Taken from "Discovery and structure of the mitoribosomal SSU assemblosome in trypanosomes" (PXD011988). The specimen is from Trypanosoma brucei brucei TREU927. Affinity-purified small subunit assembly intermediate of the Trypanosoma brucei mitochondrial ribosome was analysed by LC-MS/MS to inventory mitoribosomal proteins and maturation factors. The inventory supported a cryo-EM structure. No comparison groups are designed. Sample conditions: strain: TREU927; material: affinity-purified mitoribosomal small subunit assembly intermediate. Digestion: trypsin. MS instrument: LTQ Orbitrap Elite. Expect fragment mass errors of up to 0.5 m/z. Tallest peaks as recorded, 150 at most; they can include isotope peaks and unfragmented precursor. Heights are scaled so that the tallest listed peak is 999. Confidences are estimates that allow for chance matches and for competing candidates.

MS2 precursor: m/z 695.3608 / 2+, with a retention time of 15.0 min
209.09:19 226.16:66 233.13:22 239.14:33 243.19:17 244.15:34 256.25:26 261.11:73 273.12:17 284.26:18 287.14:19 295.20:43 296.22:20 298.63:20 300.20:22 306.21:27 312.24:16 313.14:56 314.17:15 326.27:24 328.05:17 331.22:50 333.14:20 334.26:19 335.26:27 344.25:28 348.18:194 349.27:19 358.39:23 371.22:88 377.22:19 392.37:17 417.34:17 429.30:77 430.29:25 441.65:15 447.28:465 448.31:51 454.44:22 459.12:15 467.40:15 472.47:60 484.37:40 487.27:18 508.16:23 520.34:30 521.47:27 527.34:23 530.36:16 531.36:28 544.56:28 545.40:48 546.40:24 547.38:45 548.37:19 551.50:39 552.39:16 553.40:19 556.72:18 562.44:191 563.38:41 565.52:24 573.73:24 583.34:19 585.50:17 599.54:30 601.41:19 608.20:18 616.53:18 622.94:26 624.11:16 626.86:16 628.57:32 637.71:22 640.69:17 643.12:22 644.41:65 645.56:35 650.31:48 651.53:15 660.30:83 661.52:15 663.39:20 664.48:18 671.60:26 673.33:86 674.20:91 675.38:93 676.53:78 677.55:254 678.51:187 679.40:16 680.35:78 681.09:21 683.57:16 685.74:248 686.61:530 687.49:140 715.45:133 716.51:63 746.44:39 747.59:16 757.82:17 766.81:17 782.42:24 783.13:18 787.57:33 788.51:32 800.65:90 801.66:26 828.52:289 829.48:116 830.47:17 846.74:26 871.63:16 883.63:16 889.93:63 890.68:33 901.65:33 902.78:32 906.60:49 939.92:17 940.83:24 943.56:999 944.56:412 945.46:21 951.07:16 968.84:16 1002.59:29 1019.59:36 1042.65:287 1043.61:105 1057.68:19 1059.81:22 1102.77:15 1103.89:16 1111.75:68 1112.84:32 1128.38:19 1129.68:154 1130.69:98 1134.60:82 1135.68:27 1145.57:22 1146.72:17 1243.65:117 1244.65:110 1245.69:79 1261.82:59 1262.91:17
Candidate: VRDIC[Carbamidomethyl]AIDVSNK [secure, 99%]
PTMs: carbamidomethylation on C5
Elemental formula: C57H100N18O20S
Monoisotopic mass: 1388.7082 Da
Precursor error: -0.8 ppm
Explained intensity: 56%
Source protein: Uncharacterized protein (Tb06.2N9.480, Q584Y2)
Identified fragments:
348.18: y3
447.28: y4
562.44: y5
675.38: y6
746.44: y7
906.60: y8
1019.59: y9
1134.60: y10
256.25: b2
371.22: b3
484.37: b4
644.41: b5
715.45: b6
828.52: b7
943.56: b8
1042.65: b9
1129.68: b10
1243.65: b11
331.22: y3-17
429.30: y4-18
545.40: y5-17
1002.59: y9-17
239.14: b2-17
686.61: precursor-18^2
448.31: y4 13C
563.38: y5 13C
645.56: b5 13C
716.51: b6 13C
747.59: y7 13C
829.48: b7 13C
944.56: b8 13C
1043.61: b9 13C
1130.69: b10 13C
1135.68: y10 13C
1244.65: b11 13C